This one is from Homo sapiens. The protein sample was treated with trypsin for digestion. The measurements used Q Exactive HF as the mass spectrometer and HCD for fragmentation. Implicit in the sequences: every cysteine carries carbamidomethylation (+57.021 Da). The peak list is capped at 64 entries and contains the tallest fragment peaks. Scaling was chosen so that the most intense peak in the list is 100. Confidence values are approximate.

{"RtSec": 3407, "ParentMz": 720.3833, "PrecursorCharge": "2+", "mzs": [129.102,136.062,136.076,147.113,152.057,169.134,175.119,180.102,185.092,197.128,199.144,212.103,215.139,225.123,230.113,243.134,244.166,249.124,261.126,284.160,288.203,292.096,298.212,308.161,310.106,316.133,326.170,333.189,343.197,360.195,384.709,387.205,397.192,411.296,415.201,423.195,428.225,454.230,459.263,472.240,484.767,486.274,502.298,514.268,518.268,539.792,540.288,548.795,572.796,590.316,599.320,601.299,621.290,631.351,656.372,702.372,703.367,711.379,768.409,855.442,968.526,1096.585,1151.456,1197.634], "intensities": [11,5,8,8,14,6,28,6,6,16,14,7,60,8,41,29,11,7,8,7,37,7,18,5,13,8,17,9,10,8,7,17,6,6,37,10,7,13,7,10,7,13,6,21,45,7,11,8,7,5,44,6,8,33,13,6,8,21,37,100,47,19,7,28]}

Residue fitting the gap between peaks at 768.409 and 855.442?
With a residue mass of 87.032, serine (S) matches the gap of 87.033.

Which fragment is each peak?
175.119 [y1 +R], 333.189 [y3 +GT], 518.268 [y5 +GQ], 631.351 [y6 +L], 768.409 [y7 +H], 384.709 [y7(2+)], 855.442 [y8 +S], 428.225 [y8(2+)], 968.526 [y9 +L], 484.767 [y9(2+)], 1096.585 [y10 +Q], 548.795 [y10(2+)], 1197.634 [y11 +T], 599.320 [y11(2+)], 243.134 [b2 +EI], 472.240 [b4 +TQ], 539.792 [y10-H2O(2+)], 540.288 [y10-NH3(2+)], 590.316 [y11-H2O(2+)], 225.123 [b2-H2O], 326.170 [b3-H2O], 454.230 [b4-H2O], 215.139 [a2], 711.379 [precursor-H2O(2+)], 212.103 [int TQ-H2O], 230.113 [int TQ], 343.197 [int ITQ]

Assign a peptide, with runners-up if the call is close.
EITQLSHLGQGTR
ID confidence: confident
Alternatives: -